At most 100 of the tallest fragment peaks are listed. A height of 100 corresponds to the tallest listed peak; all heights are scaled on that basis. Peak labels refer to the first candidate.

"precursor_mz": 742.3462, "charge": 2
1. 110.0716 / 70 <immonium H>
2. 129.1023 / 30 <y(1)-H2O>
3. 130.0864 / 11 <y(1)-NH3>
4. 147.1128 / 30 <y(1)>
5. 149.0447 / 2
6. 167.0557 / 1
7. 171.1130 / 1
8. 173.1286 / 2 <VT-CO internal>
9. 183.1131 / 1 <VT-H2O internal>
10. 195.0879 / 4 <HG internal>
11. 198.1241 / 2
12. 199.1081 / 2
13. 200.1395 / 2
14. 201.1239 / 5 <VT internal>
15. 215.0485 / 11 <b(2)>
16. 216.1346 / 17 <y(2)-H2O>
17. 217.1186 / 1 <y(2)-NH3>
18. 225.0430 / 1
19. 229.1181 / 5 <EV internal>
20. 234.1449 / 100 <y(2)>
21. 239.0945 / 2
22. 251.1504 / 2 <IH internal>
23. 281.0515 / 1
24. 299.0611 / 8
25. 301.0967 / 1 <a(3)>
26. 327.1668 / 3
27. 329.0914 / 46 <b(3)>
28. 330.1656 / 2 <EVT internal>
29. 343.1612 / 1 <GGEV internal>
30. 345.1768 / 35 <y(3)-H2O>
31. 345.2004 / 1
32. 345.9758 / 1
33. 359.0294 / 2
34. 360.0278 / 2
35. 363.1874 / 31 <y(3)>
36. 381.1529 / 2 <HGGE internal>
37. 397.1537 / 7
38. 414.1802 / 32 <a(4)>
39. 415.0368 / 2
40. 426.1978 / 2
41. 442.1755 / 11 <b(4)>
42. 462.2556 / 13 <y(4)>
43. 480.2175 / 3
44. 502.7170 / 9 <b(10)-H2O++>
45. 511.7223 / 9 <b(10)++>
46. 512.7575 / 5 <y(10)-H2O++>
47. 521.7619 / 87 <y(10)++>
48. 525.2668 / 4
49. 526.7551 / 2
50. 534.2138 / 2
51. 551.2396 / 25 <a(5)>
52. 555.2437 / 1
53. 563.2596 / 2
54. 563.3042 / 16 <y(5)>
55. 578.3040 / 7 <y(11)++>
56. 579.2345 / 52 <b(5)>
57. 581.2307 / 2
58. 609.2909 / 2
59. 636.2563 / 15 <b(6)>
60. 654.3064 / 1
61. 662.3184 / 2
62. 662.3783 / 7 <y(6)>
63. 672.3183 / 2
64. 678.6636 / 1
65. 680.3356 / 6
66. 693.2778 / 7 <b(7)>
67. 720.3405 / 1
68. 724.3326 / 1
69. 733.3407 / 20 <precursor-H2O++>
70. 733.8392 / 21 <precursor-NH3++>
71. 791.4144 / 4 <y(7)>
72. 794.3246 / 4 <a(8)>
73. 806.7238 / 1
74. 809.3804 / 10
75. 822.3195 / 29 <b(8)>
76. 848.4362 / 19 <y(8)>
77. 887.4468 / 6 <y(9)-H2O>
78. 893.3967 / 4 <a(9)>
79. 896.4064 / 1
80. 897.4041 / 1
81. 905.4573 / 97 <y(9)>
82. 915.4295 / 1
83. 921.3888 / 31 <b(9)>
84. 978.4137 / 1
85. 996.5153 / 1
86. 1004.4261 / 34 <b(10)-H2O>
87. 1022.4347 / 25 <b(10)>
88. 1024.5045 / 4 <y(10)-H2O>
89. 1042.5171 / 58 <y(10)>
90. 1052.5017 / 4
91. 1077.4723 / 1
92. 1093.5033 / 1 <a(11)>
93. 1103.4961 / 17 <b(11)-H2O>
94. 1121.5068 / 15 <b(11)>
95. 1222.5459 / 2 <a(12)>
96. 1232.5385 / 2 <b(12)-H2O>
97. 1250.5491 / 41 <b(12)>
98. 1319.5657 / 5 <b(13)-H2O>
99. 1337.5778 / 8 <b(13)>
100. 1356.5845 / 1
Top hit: C(pyrocam)ANIHGGEVTVESK [medium]
Measured neutral mass: 1482.678 Da

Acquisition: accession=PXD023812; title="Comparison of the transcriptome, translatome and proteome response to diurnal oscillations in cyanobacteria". Sample origin: Synechocystis sp. PCC 6803 substr. GT-I. Conditions of this sample: strain: PCC 6803 substrain GT-I; material: cells; medium: BG-11; setting: turbidostat photobioreactor, artificial day-night light regime, 7% CO2. The sample was digested using trypsin. Run on Q Exactive HF, fragmented with HCD.